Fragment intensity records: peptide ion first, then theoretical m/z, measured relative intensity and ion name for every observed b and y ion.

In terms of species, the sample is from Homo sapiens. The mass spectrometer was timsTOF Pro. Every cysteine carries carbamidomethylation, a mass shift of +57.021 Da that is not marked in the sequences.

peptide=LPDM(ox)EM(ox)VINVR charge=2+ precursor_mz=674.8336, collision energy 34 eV
274.1874/143 y(2)
388.2303/714 y(3)
473.2065/943 b(4)
501.3144/414 y(4)
600.3828/1000 y(5)
747.4182/514 y(6)
749.2844/814 b(6)
848.3528/857 b(7)
876.4608/886 y(7)
961.4369/329 b(8)
1138.5231/300 y(9)

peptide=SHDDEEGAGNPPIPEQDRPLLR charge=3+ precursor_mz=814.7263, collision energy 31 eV
225.0982/477 b(2)
340.1252/364 b(3)
385.2376/708 y(6)^2
455.1521/490 b(4)
498.3398/252 y(4)
562.3146/1000 y(9)^2
584.1947/238 b(5)
667.3830/801 y(11)^2
713.2373/159 b(6)
715.9094/729 y(12)^2
770.2587/278 b(7)
801.4415/305 y(14)^2
836.9601/292 y(15)^2
841.2958/305 b(8)
865.4708/159 y(16)^2
898.3173/338 b(9)
929.9921/483 y(17)^2
972.9196/271 b(18)^2
994.5134/483 y(18)^2
1012.3602/73 b(10)
1052.0269/305 y(19)^2
1109.4130/146 b(11)
1109.5404/377 y(20)^2
1319.5498/278 b(13)

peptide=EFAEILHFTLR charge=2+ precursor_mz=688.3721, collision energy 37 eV
277.1183/251 b(2)
288.2030/25 y(2)
348.1554/496 b(3)
389.2507/366 y(3)
477.1980/203 b(4)
536.3191/466 y(4)
590.2820/165 b(5)
673.3780/1000 y(5)
703.3661/100 b(6)
786.4621/714 y(6)
840.4250/28 b(7)
899.5461/364 y(7)
987.4935/105 b(8)
1028.5887/130 y(8)
1088.5411/145 b(9)
1099.6259/138 y(9)

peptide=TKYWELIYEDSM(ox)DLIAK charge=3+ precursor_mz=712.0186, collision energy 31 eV
218.1499/248 y(2)
331.2340/186 y(3)
354.6712/553 b(5)^2
397.2098/466 y(7)^2
411.2133/304 b(6)^2
444.3181/342 y(4)
454.7233/286 y(8)^2
467.7553/348 b(7)^2
519.2446/373 y(9)^2
559.3450/366 y(5)
579.2925/298 b(4)
600.7763/472 y(10)^2
657.3183/261 y(11)^2
706.3804/447 y(6)
708.3351/391 b(5)
793.4124/329 y(7)
821.4192/950 b(6)
845.8689/335 b(13)^2
871.4213/180 y(14)^2
902.4109/286 b(14)^2
908.4393/1000 y(8)
934.5033/422 b(7)
1037.4819/528 y(9)
1097.5667/342 b(8)
1200.5453/130 y(10)
1226.6093/75 b(9)

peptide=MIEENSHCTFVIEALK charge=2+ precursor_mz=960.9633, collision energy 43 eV
245.1318/987 b(2)
260.1969/474 y(2)
331.2340/619 y(3)
374.1744/631 b(3)
460.2766/908 y(4)
503.2170/619 b(4)
573.3607/1000 y(5)
617.2599/869 b(5)
672.4291/540 y(6)
704.2920/329 b(6)
819.4975/750 y(7)
841.3509/290 b(7)
920.5452/631 y(8)
1001.3815/355 b(8)
1080.5758/658 y(9)
1217.6348/132 y(10)
1249.4977/474 b(10)
1304.6667/132 y(11)
1348.5660/132 b(11)
1461.6501/171 b(12)

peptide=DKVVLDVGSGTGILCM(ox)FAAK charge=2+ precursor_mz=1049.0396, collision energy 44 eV
244.1292/1000 b(2)
289.1870/372 y(3)
343.1976/353 b(3)
436.2554/192 y(4)
442.2660/853 b(4)
555.3501/295 b(5)
583.2908/609 y(5)
670.3770/404 b(6)
743.3215/244 y(6)
769.4454/532 b(7)
826.4669/410 b(8)
856.4056/186 y(7)
913.4989/378 b(9)
969.4896/500 y(8)
1026.5111/167 y(9)
1184.5802/135 y(11)
1241.6736/154 b(13)
1328.6337/199 y(13)
1427.7021/154 y(14)